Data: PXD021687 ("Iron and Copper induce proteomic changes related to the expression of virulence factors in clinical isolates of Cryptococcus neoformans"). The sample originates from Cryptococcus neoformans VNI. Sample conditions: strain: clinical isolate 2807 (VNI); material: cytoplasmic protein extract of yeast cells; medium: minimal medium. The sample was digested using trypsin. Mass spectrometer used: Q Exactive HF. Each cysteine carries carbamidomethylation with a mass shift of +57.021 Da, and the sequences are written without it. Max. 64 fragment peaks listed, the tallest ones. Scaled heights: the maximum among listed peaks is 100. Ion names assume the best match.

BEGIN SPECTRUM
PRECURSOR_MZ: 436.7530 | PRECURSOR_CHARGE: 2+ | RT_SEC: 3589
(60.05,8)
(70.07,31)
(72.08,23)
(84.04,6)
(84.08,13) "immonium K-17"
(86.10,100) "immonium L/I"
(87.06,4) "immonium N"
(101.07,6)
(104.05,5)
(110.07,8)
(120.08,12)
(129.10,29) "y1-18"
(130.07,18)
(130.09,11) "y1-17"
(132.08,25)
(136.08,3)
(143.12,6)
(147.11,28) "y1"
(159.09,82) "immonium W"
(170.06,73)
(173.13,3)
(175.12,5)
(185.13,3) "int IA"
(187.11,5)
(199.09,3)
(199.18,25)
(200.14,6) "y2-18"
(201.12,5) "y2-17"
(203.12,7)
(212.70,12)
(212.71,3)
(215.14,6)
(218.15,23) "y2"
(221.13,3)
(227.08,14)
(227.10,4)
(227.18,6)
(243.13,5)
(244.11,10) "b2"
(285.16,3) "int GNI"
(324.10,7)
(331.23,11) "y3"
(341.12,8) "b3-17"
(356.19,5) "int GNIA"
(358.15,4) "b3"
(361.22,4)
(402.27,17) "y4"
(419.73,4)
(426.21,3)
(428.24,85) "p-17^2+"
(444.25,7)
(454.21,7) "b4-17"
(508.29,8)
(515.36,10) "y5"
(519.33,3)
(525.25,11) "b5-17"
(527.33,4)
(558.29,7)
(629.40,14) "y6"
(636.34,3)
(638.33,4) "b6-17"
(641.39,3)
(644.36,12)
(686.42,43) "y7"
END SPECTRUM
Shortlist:
1) WGNIALAK (prob. 0.99)
Theoretical neutral mass: 871.4916 Da
Mass error: -0.2 ppm
Bond coverage: 7 of 7
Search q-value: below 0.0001
From protein: Pod-specific dehydrogenase SAC25 (CNAG_05095, J9VRL8)
Protein positions: 246-253
Protein's organism: Cryptococcus neoformans
Residues the ladder does not order: none
Probable co-eluting peptide: KQSDVLQFVSR, 3+, precursor 436.24. Ions: 175.12 -> y1, 361.22 -> y3, 508.29 -> y4, 558.29 -> b5, 636.34 -> y5